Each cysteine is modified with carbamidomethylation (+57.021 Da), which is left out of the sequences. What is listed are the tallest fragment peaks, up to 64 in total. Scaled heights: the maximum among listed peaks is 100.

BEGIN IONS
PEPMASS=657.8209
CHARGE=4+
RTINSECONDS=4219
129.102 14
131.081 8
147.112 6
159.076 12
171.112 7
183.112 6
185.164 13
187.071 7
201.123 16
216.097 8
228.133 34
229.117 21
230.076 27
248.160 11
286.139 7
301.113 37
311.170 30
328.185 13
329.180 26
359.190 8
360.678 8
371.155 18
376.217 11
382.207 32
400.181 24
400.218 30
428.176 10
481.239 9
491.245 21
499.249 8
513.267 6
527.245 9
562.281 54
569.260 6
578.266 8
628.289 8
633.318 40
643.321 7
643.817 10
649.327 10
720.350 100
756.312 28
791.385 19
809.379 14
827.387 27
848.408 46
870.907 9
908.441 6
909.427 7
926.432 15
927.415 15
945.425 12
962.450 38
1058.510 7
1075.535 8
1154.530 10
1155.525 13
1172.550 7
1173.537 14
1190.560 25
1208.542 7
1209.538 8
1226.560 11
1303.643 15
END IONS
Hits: {"INTAPTGDGVNDAVIDLNGASAADQTK": "very strong, 99%"}
PTMs: none
Formula: C108H178N32O44
Error: -4.9 ppm
Backbone bonds with an ion: 19 of 26
Protein: Uncharacterized protein (NVIE_016740, A0A060HS03)
Position in protein: 141-167
Observed mass: 2627.254 Da
Order not fixed by the main ion series: I1-N2, P5-G9, V10-D12
Fragment assignments: 720.350 = y7; 562.281 = y5; 848.408 = y9; 633.318 = y6; 962.450 = y10; 301.113 = internal NDA; 228.133 = b2; 382.207 = b4-H2O; 311.170 = b3-H2O; 400.218 = b4; 230.076 = internal ND; 827.387 = b9; 329.180 = b3; 1190.560 = y12; 400.181 = internal VNDA; 229.117 = internal ID; 491.245 = y4; 791.385 = y8; 371.155 = internal PTGD; 201.123 = internal ID-CO; 1303.643 = y13; 129.102 = y1-H2O; 1173.537 = y12-NH3; 809.379 = b9-H2O; 328.185 = internal VID; 1155.525 = b12; 159.076 = internal TG; 945.425 = y10-NH3; 376.217 = y3; 248.160 = y2; 1226.560 = b13; 643.817 = y13-NH3^2+; 428.176 = internal PTGDG; 527.245 = internal PTGDGV; 1075.535 = y11; 216.097 = internal NT; 131.081 = internal TG-CO; 359.190 = y3-NH3; 1209.538 = b13-NH3; 360.678 = y7^2+; 286.139 = internal DAV; 171.112 = internal AV; 909.427 = b10-NH3; 1208.542 = b13-H2O; 643.321 = y13-H2O^2+; 1058.510 = y11-NH3; 187.071 = internal DA; 1172.550 = y12-H2O; 908.441 = b10-H2O; 147.112 = y1

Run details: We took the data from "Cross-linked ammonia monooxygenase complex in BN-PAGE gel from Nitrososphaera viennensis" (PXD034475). Biological source: Nitrososphaera viennensis EN76. Sample conditions: strain: EN76; material: membrane protein complex (ammonia monooxygenase band); treatment: DSSO cross-linking; medium: freshwater medium with ammonium chloride and pyruvate, continuous culture; extract: DDM membrane extract, BN-PAGE band 7. The protease here was trypsin. Run on Q Exactive HF, fragmented with HCD.